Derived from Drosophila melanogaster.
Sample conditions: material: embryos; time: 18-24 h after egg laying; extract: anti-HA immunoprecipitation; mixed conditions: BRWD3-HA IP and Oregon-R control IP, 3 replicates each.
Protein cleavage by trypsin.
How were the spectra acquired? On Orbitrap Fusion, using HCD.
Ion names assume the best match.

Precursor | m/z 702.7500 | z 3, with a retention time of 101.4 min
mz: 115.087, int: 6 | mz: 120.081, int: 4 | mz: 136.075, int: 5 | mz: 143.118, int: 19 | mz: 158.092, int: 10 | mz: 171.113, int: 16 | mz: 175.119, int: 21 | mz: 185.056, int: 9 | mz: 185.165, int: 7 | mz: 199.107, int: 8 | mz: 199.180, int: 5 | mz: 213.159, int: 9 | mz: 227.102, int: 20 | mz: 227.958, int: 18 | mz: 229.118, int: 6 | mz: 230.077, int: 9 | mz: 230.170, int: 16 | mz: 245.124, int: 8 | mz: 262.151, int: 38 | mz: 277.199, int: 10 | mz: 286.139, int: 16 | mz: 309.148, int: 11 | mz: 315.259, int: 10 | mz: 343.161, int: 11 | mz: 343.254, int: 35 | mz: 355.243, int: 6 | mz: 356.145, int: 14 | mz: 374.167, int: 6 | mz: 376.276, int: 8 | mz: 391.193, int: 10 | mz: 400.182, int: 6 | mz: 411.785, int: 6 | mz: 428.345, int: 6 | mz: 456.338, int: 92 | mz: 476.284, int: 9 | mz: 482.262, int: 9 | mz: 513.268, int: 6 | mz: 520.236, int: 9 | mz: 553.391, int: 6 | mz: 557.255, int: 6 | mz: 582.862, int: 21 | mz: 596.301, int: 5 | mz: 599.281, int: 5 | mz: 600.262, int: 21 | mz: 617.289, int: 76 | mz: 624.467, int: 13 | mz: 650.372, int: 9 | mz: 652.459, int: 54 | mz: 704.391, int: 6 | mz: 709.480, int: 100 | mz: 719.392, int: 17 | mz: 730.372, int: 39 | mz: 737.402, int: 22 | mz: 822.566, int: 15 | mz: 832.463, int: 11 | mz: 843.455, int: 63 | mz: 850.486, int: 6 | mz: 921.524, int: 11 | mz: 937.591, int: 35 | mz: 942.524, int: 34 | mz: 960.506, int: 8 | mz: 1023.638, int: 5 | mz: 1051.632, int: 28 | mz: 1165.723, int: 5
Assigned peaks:
143.118 int(GL-CO)
158.092 y1-NH3
171.113 int(GL)
175.119 y1
185.165 int(LV-CO)
199.107 int(PE-CO)
213.159 int(LV)
227.102 int(PE)
229.118 int(LD)
230.077 int(DN)
230.170 intact tag
245.124 y2-NH3
262.151 y2
286.139 int(GLD)
309.148 y5++
315.259 a1
343.161 int(LDN)
343.254 b1
356.145 int(PEE)
374.167 y3-NH3
391.193 y3
400.182 int(GLDN)
428.345 a2
456.338 b2
482.262 int(PVGLD)
520.236 y4
553.391 b3
596.301 int(PVGLDN)
599.281 y5-H2O
600.262 y5-NH3
617.289 y5
624.467 a4
652.459 b4
709.480 b5
730.372 y6
822.566 b6
843.455 y7
937.591 b7
942.524 y8
1023.638 a8
1051.632 b8
Candidates, best first:
1) [TMT6plex]-LLPVGLDNLVLIPEESR (firm)
PTMs: a TMT 6/10/11-plex tag on the N-terminus
Chemical formula: C93[13C]4H165N22[15N]O28
Precursor mass error: -0.8 ppm
Intensity explained: 81%
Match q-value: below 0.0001